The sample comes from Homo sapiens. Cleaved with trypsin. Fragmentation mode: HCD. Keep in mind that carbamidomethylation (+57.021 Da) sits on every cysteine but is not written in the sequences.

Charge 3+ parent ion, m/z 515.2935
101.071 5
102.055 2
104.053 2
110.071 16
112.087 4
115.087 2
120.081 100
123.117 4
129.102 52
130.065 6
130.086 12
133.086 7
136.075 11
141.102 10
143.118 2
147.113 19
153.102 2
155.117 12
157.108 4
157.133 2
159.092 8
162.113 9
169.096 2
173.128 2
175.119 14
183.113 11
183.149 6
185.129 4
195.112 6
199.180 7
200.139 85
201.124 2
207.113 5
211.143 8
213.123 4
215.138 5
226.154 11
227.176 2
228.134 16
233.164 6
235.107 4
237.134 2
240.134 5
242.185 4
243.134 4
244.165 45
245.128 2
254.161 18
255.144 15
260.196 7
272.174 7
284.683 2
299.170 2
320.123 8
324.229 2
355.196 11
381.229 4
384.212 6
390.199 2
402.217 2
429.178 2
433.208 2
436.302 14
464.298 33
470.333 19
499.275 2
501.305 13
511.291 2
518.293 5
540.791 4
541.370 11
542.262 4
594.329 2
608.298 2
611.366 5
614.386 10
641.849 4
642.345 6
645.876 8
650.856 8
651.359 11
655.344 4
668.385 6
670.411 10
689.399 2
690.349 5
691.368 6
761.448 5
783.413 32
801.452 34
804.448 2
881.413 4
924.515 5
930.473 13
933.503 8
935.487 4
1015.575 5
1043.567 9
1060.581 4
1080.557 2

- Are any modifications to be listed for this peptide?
  No modification to report.

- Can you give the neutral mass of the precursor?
  1542.859 Da; that is (m/z − 1.00728) times 3.

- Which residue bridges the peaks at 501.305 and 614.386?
  Here the gap is 113.081, a match for leucine or isoleucine (L/I) with its residue mass of 113.084.

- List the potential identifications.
  RPPIFGDFLKEPK
How sure: very strong

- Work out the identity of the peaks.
  y1 (147.113) | y2 (244.165) | y4 (501.305) | y5 (614.386) | y6 (761.448) | y6++ (381.229) | y8 (933.503) | y9++ (540.791) | b2 (254.161) | b4 (464.298) | b5 (611.366) | b6 (668.385) | b7 (783.413) | b8 (930.473) | b9 (1043.567) | b11++ (650.856) | y1-H2O (129.102) | y1-NH3 (130.086) | y2-H2O (226.154) | y3-H2O (355.196) | b2-NH3 (237.134) | b6-NH3 (651.359) | b11-H2O++ (641.849) | b11-NH3++ (642.345) | a4 (436.302) | a9 (1015.575) | internal FGD (320.123) | internal IFGD (433.208) | internal FLKE (518.293) | Imm-E (102.055) | Imm-R-NH3 (112.087) | Imm-F (120.081)
Likely interfering peptide: NIMEAPLLK [z=2] - b2 (228.134) | y2 (260.196) | y4 (470.333) | y5 (541.370) | y6 (670.411) | y7 (801.452)